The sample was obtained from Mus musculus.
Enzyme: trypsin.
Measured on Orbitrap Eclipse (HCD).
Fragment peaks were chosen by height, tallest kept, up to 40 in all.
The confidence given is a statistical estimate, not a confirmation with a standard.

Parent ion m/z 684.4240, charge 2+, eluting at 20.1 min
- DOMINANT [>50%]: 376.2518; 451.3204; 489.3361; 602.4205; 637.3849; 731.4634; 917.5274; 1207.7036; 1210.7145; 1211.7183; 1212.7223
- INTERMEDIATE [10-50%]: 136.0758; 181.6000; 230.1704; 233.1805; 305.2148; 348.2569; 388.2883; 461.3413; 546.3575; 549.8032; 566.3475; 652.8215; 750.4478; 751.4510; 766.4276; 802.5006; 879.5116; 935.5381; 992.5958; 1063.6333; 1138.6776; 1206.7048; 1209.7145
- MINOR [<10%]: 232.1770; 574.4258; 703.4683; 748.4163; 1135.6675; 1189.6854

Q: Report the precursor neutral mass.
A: With 1.00728 as the proton mass, (m/z − 1.00728) × 2 = 1366.833 Da.

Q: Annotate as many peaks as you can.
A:
451.3204: y1 +K(tmtpro)
566.3475: y2 +D
637.3849: y3 +A
766.4276: y4 +E
879.5116: y5 +L
992.5958: y6 +L
376.2518: b1 +(tmtpro)-A
489.3361: b2 +L
602.4205: b3 +L
731.4634: b4 +E
802.5006: b5 +A
917.5274: b6 +D
748.4163: y4-H2O
348.2569: a1
461.3413: a2
574.4258: a3
703.4683: a4
305.2148: tag ion

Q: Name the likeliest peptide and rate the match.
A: (tmtpro)-ALLEADK(tmtpro) (confidence 99%)